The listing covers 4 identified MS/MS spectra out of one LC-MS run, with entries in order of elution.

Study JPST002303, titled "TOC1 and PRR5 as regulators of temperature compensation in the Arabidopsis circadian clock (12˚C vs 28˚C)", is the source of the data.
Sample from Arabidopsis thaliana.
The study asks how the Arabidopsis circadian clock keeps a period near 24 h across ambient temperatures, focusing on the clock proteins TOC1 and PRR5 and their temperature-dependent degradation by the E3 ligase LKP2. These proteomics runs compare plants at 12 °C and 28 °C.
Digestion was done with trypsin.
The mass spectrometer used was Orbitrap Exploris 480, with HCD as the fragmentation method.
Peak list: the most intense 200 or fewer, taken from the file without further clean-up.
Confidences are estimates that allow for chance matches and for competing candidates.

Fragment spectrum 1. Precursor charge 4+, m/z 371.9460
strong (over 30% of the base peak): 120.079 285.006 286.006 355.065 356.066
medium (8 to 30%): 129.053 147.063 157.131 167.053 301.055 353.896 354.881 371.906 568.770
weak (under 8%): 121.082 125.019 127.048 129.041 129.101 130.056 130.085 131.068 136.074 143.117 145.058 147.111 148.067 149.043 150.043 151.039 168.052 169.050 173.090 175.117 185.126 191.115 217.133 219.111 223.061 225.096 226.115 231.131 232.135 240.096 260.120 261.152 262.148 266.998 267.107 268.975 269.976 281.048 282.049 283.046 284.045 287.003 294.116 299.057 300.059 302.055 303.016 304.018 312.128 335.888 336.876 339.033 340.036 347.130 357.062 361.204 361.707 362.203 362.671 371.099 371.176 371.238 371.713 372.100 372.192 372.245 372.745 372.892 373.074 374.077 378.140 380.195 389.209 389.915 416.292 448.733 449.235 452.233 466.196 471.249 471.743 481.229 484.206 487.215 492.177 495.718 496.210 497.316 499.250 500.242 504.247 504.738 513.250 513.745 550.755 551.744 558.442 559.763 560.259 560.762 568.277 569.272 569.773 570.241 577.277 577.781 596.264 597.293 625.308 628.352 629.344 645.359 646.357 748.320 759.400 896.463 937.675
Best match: FAIQEHNKQQNK (almost certain, 99%)
Assigned peaks: 120.08 Imm-F, 121.08 Imm-F iso1, 129.10 y1-H2O+, 130.09 y1-NH3+, 147.11 y1+, 191.12 a2+, 219.11 b2+, 261.15 y2+, 389.21 y3+, 448.73 y7++, 449.24 y7++ iso1, 500.24 y4-NH3+, 504.25 y8-H2O++, 504.74 y8-NH3++, 513.25 y8++, 568.28 y9-H2O++, 568.77 y9-NH3++, 569.27 y9-NH3++ iso1, 569.77 y9-NH3++ iso2, 577.28 y9++, 577.78 y9++ iso1, 625.31 y10-NH3++, 645.36 y5+, 759.40 y6+, 896.46 y7+

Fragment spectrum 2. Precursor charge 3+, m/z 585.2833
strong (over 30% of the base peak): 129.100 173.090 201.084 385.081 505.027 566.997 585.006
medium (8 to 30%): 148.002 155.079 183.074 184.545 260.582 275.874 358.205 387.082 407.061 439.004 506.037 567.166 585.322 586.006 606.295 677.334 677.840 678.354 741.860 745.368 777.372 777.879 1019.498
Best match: EAAEAAKEFEKQM[+15.9949]QK (highly likely, 90%)
Assigned peaks: 129.10 y1-H2O+, 173.09 a2+, 183.07 b2-H2O+, 201.08 b2+, 358.21 y3-CH4SO+, 606.30 y9++, 677.33 y11++, 677.84 y11++ iso1, 678.35 y5+, 741.86 y12++, 777.37 y13++, 777.88 y13++ iso1, 1019.50 y8-CH4SO+

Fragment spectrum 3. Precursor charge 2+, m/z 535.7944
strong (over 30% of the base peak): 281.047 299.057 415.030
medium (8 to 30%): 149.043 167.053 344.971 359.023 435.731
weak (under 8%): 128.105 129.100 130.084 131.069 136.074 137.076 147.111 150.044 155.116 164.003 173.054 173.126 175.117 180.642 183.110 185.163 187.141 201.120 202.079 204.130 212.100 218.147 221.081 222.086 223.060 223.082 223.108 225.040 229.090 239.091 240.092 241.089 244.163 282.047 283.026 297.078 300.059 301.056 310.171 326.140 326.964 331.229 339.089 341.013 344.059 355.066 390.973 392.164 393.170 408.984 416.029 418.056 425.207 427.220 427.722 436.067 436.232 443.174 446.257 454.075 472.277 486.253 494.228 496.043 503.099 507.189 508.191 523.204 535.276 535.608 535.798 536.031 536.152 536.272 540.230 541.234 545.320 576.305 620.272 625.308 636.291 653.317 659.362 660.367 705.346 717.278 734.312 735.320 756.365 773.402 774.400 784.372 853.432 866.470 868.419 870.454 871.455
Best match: VTPNNVDIAK (highly likely, 90%)
Assigned peaks: 129.10 y1-H2O+, 130.08 y1-NH3+, 147.11 y1+, 173.13 a2+, 183.11 b2-H2O+, 201.12 b2+, 218.15 y2+, 331.23 y3+, 427.22 y8-NH3++, 427.72 y8-NH3++ iso1, 435.73 y8++, 436.23 y8++ iso1, 446.26 y4+, 486.25 y9++, 545.32 y5+, 659.36 y6+, 660.37 y6+ iso1, 773.40 y7+, 774.40 y7+ iso1, 853.43 b8+, 870.45 y8+, 871.46 y8+ iso1

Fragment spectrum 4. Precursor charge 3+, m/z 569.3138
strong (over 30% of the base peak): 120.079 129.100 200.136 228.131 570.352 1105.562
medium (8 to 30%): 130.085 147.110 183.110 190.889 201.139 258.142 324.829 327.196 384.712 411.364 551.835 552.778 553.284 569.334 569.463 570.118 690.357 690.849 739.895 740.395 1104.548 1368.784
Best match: NLVFKPDREALFEK (highly likely, 90%)
Assigned peaks: 120.08 Imm-F, 129.10 y1-H2O+, 130.09 y1-NH3+, 147.11 y1+, 200.14 a2+, 201.14 a2+ iso1, 228.13 b2+, 258.14 y2-H2O+, 327.20 b3+, 552.78 y9++, 553.28 y9++ iso1, 690.36 y11++, 739.90 y12++, 740.40 y12++ iso1, 1104.55 y9+